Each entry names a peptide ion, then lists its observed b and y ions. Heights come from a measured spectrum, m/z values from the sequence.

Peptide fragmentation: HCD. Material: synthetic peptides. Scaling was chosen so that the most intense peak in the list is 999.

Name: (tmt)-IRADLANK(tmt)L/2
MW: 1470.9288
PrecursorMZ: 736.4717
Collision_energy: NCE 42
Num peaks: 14
343.254 270 b1
489.360 130 y2
499.355 240 b2
570.393 120 b3
603.403 150 y3
670.924 60 b8^2
674.440 250 y4
685.419 999 b4
787.524 320 y5
798.503 70 b5
869.541 80 b6
902.551 50 y6
973.588 110 y7
983.584 170 b7

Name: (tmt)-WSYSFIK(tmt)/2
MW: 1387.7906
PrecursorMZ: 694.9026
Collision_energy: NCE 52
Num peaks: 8
376.276 929 y1
416.250 999 b1
489.360 230 y2
503.282 759 b2
636.428 70 y3
666.345 260 b3
753.377 240 b4
900.445 10 b5

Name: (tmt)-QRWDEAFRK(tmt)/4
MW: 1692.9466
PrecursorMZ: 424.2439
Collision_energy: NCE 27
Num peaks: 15
120.081 190 immonium F
257.669 340 b2^2
266.692 10 y2^2
340.226 50 y3^2
350.708 50 b3^2
358.229 100 b1
375.745 480 y4^2
376.276 270 y1
408.222 979 b4^2
440.266 999 y5^2
472.743 539 b5^2
497.780 619 y6^2
508.262 460 b6^2
581.796 130 b7^2
590.819 370 y7^2

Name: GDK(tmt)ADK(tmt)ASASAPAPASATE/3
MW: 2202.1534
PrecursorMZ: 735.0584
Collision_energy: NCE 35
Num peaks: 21
148.060 90 y1
249.108 230 y2
320.145 10 y3
530.314 20 b3
537.321 20 b6^2
572.840 40 b7^2
575.267 140 y6
601.351 10 b4
616.356 60 b8^2
651.875 100 b9^2
695.391 250 b10^2
716.378 70 b5
730.909 589 b11^2
743.357 10 y8
779.435 210 b12^2
814.954 999 b13^2
863.480 20 b14^2
898.999 100 b15^2
942.515 50 b16^2
978.034 30 b17^2
1460.811 10 b11

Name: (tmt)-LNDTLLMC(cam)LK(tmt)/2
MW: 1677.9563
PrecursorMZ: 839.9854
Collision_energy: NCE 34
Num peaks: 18
343.254 380 b1
376.276 500 y1
457.297 160 b2
489.360 210 y2
572.324 999 b3
649.390 390 y3
673.372 250 b4
780.431 380 y4
786.456 380 b5
893.515 280 y5
899.540 380 b6
1006.599 130 y6
1030.580 200 b7
1107.647 470 y7
1190.611 120 b8
1222.674 80 y8
1303.695 80 b9
1336.717 160 y9

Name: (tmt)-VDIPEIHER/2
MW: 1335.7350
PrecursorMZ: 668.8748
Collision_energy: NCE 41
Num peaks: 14
175.119 589 y1
304.162 90 y2
329.239 170 b1
441.220 90 y3
444.266 999 b2
554.305 220 y4
557.350 320 b3
654.402 50 b4
683.347 20 y5
780.400 230 y6
783.445 390 b5
893.484 380 y7
896.529 110 b6
1008.511 80 y8

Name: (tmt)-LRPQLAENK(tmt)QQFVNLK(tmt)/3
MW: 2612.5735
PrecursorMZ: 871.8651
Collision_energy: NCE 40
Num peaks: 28
343.254 370 b1
376.276 999 y1
489.360 370 y2
499.355 350 b2
519.319 40 b7^2
596.408 30 b3
603.403 539 y3
702.471 290 y4
724.467 40 b4
731.961 70 y8^2
754.969 190 b9^2
788.982 50 y9^2
818.999 310 b10^2
837.551 40 b5
849.540 290 y5
853.504 70 y10^2
883.028 430 b11^2
889.022 50 y11^2
908.588 40 b6
956.562 290 b12^2
977.598 140 y6
1006.096 110 b13^2
1037.630 250 b7
1058.120 130 y14^2
1063.118 310 b14^2
1105.657 160 y7
1119.660 70 b15^2
1151.673 220 b8

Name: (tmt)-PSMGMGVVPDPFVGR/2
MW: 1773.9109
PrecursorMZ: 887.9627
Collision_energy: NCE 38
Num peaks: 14
175.119 80 y1
232.140 30 y2
331.209 20 y3
414.255 80 b2
545.295 50 b3
575.330 999 y5
602.317 50 b4
733.357 40 b5
787.410 10 y7
790.379 80 b6
889.447 120 b7
988.516 100 b8
1042.568 10 y10
1200.595 100 b10

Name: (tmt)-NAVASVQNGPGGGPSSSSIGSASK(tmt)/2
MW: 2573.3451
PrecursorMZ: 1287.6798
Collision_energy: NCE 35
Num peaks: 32
344.213 270 b1
376.276 260 y1
415.250 599 b2
463.308 320 y2
514.319 789 b3
534.345 220 y3
585.356 679 b4
621.377 160 y4
672.388 669 b5
678.398 699 y5
752.894 70 y15^2
771.456 509 b6
781.405 50 y16^2
791.482 180 y6
878.514 250 y7
899.515 599 b7
965.547 270 y8
1013.558 380 b8
1052.578 240 y9
1070.579 210 b9
1139.611 80 y10
1224.653 80 b11
1236.663 360 y11
1281.675 90 b12
1293.685 270 y12
1338.696 90 b13
1350.706 230 y13
1407.728 160 y14
1504.781 430 y15
1561.802 999 y16
1675.845 130 y17
1803.903 80 y18